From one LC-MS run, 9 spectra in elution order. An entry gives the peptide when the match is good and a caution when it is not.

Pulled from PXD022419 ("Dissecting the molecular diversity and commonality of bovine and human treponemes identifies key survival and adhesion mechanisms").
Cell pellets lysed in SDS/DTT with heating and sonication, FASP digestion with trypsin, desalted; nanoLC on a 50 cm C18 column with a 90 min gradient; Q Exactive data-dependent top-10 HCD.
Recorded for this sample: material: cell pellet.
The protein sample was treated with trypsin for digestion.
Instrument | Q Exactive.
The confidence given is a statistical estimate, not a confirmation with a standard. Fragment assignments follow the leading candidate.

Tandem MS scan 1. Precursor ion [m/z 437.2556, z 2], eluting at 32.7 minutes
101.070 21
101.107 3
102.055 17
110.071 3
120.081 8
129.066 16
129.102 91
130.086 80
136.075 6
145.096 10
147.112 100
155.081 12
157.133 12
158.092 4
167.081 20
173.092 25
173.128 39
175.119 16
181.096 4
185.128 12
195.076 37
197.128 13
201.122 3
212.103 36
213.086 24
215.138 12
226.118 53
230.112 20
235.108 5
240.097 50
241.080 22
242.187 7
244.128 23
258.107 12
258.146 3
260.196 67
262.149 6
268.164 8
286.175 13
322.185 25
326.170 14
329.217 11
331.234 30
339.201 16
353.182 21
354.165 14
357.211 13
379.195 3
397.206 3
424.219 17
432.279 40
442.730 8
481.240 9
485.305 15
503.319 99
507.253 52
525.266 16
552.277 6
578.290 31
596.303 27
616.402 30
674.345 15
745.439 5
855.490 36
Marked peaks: y1 147.11 | y2 260.20 | y3 331.23 | y4 432.28 | y5 503.32 | y6 616.40 | y7 745.44 | b2 258.11 | y1-H2O 129.10 | y1-NH3 130.09 | y2-H2O 242.19 | y5-H2O 485.31 | b2-H2O 240.10 | b2-NH3 241.08 | b3-H2O 353.18 | b3-NH3 354.17 | b4-H2O 424.22 | b5-H2O 525.27 | b6-H2O 596.30 | a1 101.07 | a2 230.11 | int. AT-CO 145.10 | int. AT-H2O 155.08 | int. IA-CO 157.13 | int. AT 173.09 | int. IA 185.13 | int. ATA-H2O 226.12 | int. ATA 244.13 | int. IAT-H2O 268.16 | int. IAT 286.18 | int. IATA 357.21 | immonium K 101.11 | immonium E 102.06
Possible identities:
- QEIATALK	0.99
PTMs: none | Error: -0.1 ppm | Cleavages seen: 7 of 7 | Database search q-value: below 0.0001 | From protein: Restriction endonuclease type IV Mrr domain-containing protein (HMPREF9195_01052, A0AA87NM58) | Precursor neutral mass: 872.497 Da

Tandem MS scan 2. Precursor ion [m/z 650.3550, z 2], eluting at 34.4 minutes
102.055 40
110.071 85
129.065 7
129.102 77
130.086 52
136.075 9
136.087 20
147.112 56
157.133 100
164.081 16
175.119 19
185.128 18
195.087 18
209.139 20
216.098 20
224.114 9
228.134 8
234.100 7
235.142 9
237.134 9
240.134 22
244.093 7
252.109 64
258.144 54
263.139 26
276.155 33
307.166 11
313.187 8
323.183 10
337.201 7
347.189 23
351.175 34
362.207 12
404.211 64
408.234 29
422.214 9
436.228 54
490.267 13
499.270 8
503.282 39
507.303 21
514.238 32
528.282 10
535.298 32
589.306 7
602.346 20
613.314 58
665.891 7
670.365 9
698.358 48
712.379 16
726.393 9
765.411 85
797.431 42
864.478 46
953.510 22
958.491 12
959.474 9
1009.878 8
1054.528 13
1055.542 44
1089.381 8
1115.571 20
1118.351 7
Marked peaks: y1 147.11 | y2 276.16 | y3 347.19 | y4 404.21 | y5 503.28 | y6 602.35 | y7 765.41 | y8 864.48 | y11 1115.57 | b2 185.13 | b5 436.23 | b6 535.30 | b7 698.36 | b8 797.43 | b10 953.51 | y1-H2O 129.10 | y1-NH3 130.09 | y2-H2O 258.14 | a2 157.13 | a5 408.23 | a6 507.30 | a7 670.37 | int. GA 129.07 | int. GH 195.09 | int. HV-CO 209.14 | int. IGG 228.13 | int. VY-CO 235.14 | int. HV 237.13 | int. GGH 252.11 | int. VY 263.14 | int. GGHV 351.18 | int. VYV 362.21 | immonium E 102.06 | immonium H 110.07 | immonium Y 136.08
Possible identities:
- AIGGHVYVVGAEK	0.99
PTMs: none | Error: -2.2 ppm | Cleavages seen: 9 of 12 | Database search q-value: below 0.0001 | From protein: ABC3 transporter permease protein domain-containing protein (HMPREF9195_02081, A0AA87NNP9) | Precursor neutral mass: 1298.695 Da

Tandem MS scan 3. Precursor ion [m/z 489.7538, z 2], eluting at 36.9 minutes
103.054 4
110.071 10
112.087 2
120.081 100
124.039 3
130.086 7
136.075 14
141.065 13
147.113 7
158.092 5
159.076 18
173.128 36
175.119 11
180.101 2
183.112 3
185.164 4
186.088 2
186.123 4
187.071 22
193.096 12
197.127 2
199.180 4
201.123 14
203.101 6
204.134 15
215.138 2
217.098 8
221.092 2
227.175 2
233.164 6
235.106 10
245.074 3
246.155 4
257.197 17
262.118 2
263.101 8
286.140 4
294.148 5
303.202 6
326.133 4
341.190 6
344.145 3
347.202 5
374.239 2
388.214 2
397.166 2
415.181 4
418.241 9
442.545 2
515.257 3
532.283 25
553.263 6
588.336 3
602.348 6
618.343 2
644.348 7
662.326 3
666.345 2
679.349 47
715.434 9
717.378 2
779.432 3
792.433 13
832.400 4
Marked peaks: y1 175.12 | y2 246.16 | y3 347.20 | y4 418.24 | y5 532.28 | y6 679.35 | y7 792.43 | b2 187.07 | y1-NH3 158.09 | y5-NH3 515.26 | y6-NH3 662.33 | a2 159.08 | int. NA 186.09 | int. FN 262.12 | immonium R-NH3 112.09 | immonium F 120.08
Possible identities:
- GEIFNATAR	0.99
PTMs: none | Error: +0.0 ppm | Cleavages seen: 7 of 8 | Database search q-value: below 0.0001 | From protein: Thymidine kinase (HMPREF9195_00108, A0AA87NPE2) | Precursor neutral mass: 977.493 Da
Probable co-eluting peptide: FDEVDAVGK, charge 2, m/z 490.24; its peaks: y1 147.11 | y2 204.13 | b2 263.10 | y3 303.20 | y4 374.24 | y6 588.34 | y7 717.38 | y8 832.40

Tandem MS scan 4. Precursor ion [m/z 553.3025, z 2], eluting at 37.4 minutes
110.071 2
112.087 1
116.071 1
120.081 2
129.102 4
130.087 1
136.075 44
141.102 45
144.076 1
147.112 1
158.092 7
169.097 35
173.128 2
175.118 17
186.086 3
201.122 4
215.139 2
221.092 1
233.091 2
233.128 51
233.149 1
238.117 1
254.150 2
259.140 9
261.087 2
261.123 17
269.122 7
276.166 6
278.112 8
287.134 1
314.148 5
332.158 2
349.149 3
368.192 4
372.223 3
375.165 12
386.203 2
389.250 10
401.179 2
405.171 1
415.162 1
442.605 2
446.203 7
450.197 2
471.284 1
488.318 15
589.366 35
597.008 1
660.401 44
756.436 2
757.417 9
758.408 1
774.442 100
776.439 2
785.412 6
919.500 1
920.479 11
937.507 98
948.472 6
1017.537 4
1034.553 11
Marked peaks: y1 175.12 | y2 276.17 | y3 389.25 | y4 488.32 | y5 589.37 | y6 660.40 | y7 774.44 | y8 937.51 | y9 1034.55 | b2 169.10 | b3 332.16 | b4 446.20 | y1-NH3 158.09 | y2-NH3 259.14 | y3-NH3 372.22 | y7-H2O 756.44 | y7-NH3 757.42 | y8-H2O 919.50 | y8-NH3 920.48 | y9-NH3 1017.54 | b3-H2O 314.15 | a2 141.10 | int. TV-CO 173.13 | int. NA 186.09 | int. TV 201.12 | int. IT 215.14 | int. PY-CO 233.13 | int. PY 261.12 | int. NAT-H2O 269.12 | int. YN 278.11 | int. NAT 287.13 | int. YNA 349.15 | int. PYN 375.17 | int. NATV 386.20 | int. YNAT 450.20 | immonium R-NH3 112.09 | immonium Y 136.08
Possible identities:
- APYNATVITR	0.99
PTMs: none | Error: -2.1 ppm | Cleavages seen: 9 of 9 | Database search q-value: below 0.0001 | Precursor neutral mass: 1104.590 Da

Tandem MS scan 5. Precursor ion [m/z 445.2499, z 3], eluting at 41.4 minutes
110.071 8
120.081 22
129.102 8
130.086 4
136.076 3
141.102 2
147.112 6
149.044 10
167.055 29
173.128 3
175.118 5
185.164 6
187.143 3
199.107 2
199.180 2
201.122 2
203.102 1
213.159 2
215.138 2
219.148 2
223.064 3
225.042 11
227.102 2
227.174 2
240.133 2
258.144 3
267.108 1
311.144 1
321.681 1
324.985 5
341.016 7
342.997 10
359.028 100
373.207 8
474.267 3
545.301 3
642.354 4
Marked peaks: y1 147.11 | y3 373.21 | y1-H2O 129.10 | y1-NH3 130.09 | y2-H2O 258.14 | b2-NH3 227.10 | immonium F 120.08
Possible identities:
- DKTVVFTAVPEK	0.60
Precursor neutral mass: 1332.728 Da

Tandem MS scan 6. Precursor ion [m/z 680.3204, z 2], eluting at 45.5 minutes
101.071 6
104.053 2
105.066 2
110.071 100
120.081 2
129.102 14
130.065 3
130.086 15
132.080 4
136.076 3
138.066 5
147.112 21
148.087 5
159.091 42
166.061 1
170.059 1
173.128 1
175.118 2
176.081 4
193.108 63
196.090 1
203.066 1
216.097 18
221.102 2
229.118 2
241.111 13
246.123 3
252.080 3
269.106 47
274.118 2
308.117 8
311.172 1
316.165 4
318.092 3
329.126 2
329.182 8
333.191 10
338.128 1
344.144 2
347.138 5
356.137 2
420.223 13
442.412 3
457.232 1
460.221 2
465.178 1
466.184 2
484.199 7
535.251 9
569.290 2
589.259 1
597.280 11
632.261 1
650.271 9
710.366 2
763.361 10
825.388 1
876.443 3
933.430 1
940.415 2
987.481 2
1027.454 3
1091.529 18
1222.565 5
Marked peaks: y1 147.11 | y2 333.19 | y3 420.22 | y4 535.25 | y5 650.27 | y6 763.36 | y7 876.44 | y9 1091.53 | y10 1222.57 | b2 269.11 | b3 356.14 | b4 484.20 | b5 597.28 | b6 710.37 | b7 825.39 | b8 940.42 | b9 1027.45 | y1-H2O 129.10 | y1-NH3 130.09 | y2-NH3 316.17 | y5-H2O 632.26 | y8-NH3 987.48 | b3-H2O 338.13 | b4-H2O 466.18 | a2 241.11 | int. DS 203.07 | int. SQ 216.10 | int. LD 229.12 | int. SW-CO 246.12 | int. SW 274.12 | int. SQI-H2O 311.17 | int. DDS 318.09 | int. MSQ-H2O 329.13 | int. SQI 329.18 | int. LDD 344.14 | int. MSQ 347.14 | int. MSQI 460.22 | immonium Q 101.07 | immonium M 104.05 | immonium H 110.07 | immonium W 159.09
Possible identities:
- HMSQILDDSWK	0.99
PTMs: none | Error: -1.9 ppm | Cleavages seen: 10 of 10 | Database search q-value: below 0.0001 | From protein: SPFH domain-containing protein (HMPREF9195_02068, A0AA87NQ55) | Precursor neutral mass: 1358.626 Da

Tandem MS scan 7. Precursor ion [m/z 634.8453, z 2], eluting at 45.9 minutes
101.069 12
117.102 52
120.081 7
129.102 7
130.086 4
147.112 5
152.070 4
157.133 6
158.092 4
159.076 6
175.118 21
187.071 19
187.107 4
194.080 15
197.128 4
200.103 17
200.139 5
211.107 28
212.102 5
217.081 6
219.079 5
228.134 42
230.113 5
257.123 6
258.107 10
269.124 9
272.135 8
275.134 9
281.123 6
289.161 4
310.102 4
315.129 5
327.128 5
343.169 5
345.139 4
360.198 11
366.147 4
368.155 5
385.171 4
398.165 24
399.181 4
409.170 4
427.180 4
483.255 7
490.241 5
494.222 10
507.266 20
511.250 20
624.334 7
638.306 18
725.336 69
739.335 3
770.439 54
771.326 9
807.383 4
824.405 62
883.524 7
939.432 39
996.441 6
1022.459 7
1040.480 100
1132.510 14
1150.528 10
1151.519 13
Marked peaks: y1 147.11 | y7 770.44 | y8 883.52 | b2 187.07 | b3 258.11 | y1-H2O 129.10 | y1-NH3 130.09 | b4-H2O 368.16 | a2 159.08 | a3 230.11
Possible identities:
- ADAQLPGNEIIK	0.90
PTMs: none | Error: -0.9 ppm | Cleavages seen: 5 of 11 | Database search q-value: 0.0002 | From protein: Tetratricopeptide repeat protein (HMPREF9195_01692, A0AA87NT82) | Precursor neutral mass: 1267.676 Da
Probable co-eluting peptide: VQTDVSMFANR, charge 2, m/z 634.31; its peaks: y1 175.12 | b2 228.13 | y2 289.16 | y3 360.20 | y4 507.27 | y5 638.31 | y6 725.34 | y7 824.41 | y8 939.43 | y9 1040.48

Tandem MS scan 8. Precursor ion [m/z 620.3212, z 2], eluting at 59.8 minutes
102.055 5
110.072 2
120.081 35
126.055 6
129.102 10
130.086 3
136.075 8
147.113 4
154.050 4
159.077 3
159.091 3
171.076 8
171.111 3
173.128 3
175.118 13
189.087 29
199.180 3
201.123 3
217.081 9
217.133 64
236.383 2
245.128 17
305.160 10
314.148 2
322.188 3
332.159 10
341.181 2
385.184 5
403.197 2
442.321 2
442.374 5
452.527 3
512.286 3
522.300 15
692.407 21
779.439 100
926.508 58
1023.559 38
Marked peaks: y1 175.12 | y2 322.19 | y4 522.30 | y6 692.41 | y7 779.44 | y8 926.51 | y9 1023.56 | y9++ 512.29 | b2 217.08 | y2-NH3 305.16 | a2 189.09 | int. SA 159.08 | int. AV 171.11 | int. VT-CO 173.13 | int. VT 201.12 | int. PF-CO 217.13 | int. PF 245.13 | int. PFS-H2O 314.15 | int. PFS 332.16 | int. PFSA 403.20 | immonium E 102.06 | immonium F 120.08
Possible identities:
- SEPFSAVTVFR	0.99
PTMs: none | Error: -1.4 ppm | Cleavages seen: 7 of 10 | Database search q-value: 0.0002 | From protein: Aldehyde oxidase/xanthine dehydrogenase a/b hammerhead domain-containing protein (HMPREF9195_01688, A0AA87NQ87) | Precursor neutral mass: 1238.628 Da

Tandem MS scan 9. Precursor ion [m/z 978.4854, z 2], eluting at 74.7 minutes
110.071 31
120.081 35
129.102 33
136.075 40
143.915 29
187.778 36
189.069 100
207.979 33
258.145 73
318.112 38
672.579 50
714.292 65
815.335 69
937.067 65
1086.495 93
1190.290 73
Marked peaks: y6 714.29 | y7 815.34 | y10 1086.50 | b2 189.07 | b3 318.11 | y1-H2O 129.10 | immonium Y 136.08
Possible identities:
- GMEVLAVGIASITYDDSSK	0.90
PTMs: none | Error: +0.2 ppm | Cleavages seen: 5 of 18 | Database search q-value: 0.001 | From protein: SPFH domain-containing protein (HMPREF9195_02068, A0AA87NQ55) | Precursor neutral mass: 1954.956 Da